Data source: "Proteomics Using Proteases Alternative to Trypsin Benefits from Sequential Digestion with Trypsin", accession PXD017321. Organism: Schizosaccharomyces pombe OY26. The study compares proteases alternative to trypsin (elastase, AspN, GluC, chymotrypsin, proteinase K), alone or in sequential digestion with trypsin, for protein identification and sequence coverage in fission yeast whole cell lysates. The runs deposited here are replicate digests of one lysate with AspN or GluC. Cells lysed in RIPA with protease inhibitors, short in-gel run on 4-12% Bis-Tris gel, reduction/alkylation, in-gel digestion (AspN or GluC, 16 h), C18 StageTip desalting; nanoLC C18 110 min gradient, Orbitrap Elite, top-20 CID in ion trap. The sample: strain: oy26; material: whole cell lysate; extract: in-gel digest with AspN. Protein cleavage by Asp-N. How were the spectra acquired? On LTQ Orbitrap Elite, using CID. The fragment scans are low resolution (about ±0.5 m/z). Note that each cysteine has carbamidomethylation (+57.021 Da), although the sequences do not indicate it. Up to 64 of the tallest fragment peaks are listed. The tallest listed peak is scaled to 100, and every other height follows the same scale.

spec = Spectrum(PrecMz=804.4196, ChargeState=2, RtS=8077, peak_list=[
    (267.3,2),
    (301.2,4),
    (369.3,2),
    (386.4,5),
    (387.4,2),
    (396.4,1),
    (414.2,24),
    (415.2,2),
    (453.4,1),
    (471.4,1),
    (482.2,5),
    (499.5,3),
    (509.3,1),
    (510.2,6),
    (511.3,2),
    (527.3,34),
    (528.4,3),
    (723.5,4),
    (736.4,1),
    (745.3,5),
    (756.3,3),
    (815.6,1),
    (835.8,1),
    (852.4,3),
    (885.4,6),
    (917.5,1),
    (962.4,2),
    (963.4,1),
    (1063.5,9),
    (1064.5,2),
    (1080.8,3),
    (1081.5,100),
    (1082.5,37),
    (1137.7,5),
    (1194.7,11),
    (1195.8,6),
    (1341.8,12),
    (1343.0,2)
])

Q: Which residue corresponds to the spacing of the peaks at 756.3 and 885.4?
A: Delta = 129.1; match: glutamate (E) (residue mass 129.0).

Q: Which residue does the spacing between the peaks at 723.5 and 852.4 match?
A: The gap is 128.9, which matches glutamate (E), residue mass 129.0.

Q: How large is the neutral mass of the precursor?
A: That works out to 1606.825 Da: (m/z − 1.00728) × 2.

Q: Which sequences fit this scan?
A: DANIIPVETALGFFT
Match confidence: 99%

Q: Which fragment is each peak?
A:
- 267.3: y2
- 301.2: b3
- 414.2: y3 or b4
- 509.3: b5-H2O
- 510.2: b5-NH3
- 511.3: b5-NH3 iso1
- 527.3: b5
- 528.4: b5 iso1
- 723.5: b7
- 756.3: y7
- 852.4: b8
- 885.4: y8
- 1063.5: y10-H2O
- 1064.5: y10-H2O iso1
- 1081.5: y10
- 1082.5: y10 iso1
- 1137.7: b11
- 1194.7: y11 or b12
- 1341.8: b13

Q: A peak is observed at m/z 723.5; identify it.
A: The signal at m/z 723.5 is annotated b7: the first 7 residues (DANIIPV), charge 1+.

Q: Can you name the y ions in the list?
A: y2, y7, y8 and y10.

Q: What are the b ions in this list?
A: b3, b5, b7, b8, b11 and b13.

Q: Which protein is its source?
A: Acid phosphatase (pho1, P08091), residues 331 to 345.